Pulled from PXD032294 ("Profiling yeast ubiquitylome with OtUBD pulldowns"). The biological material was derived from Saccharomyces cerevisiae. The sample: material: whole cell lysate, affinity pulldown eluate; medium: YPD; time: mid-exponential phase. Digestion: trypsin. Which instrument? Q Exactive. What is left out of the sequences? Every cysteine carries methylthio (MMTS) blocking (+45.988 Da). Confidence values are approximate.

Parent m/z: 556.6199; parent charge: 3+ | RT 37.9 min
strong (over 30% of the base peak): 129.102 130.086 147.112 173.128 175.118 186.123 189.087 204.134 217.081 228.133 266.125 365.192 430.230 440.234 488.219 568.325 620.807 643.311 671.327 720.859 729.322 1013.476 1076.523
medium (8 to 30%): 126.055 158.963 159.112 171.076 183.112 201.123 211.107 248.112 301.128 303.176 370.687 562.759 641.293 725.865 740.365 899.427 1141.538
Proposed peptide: INVTVQNSEDKHQR
Confidence: 99%
Molecular formula: C68H114N24O25 | Calculated monoisotopic mass: 1666.8387 Da | Mass error: -0.5 ppm | Matched intensity: 37% | Residues whose order the peaks leave open: I1-N2, S8-D10
Assignments: 175.118 is y(1); 211.107 is b(2)-17; 228.133 is b(2); 303.176 is y(2); 440.234 is y(3); 562.759 is y(9)-17(2+); 568.325 is y(4); 620.807 is y(10)(2+); 671.327 is y(11)(2+); 720.859 is y(12)(2+); 899.427 is y(7); 1013.476 is y(8); 1141.538 is y(9)